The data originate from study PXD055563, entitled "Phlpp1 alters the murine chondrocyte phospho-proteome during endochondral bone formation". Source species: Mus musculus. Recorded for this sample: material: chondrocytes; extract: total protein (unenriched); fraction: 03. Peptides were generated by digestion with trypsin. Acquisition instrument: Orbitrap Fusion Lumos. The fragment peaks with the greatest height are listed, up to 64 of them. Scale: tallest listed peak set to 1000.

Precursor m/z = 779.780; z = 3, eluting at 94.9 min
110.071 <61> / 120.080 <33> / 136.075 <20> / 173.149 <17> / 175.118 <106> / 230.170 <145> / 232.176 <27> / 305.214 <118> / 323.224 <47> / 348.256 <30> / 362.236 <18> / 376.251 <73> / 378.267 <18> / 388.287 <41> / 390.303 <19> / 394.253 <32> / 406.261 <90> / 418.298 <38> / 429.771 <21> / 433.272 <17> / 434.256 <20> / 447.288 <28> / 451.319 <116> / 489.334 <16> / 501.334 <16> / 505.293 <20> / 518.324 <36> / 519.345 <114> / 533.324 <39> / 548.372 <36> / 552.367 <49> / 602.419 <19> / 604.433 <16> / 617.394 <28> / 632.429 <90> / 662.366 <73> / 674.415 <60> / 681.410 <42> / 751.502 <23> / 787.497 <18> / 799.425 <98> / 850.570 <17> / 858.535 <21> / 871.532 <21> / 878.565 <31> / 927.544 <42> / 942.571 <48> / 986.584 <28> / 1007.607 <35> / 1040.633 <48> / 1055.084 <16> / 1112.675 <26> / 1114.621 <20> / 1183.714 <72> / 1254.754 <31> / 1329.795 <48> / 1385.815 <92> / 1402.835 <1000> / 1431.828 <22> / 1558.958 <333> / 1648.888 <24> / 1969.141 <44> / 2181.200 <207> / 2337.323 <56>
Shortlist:
1) [TMTpro]-LDEEK[TMTpro]ENLTQQLLR, probability 0.90
Elemental formula: C89[13C]14H175N23[15N]4O33
Cleavages seen: 6 of 13
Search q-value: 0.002
Precursor neutral mass: 2336.318 Da
Labelled peaks:
ion	m/z
tag ion	305.214
y1	175.118
b3	662.366
prec	2337.323
b2	533.324
b1	418.298
y7	871.532
y9	1114.621
a1	390.303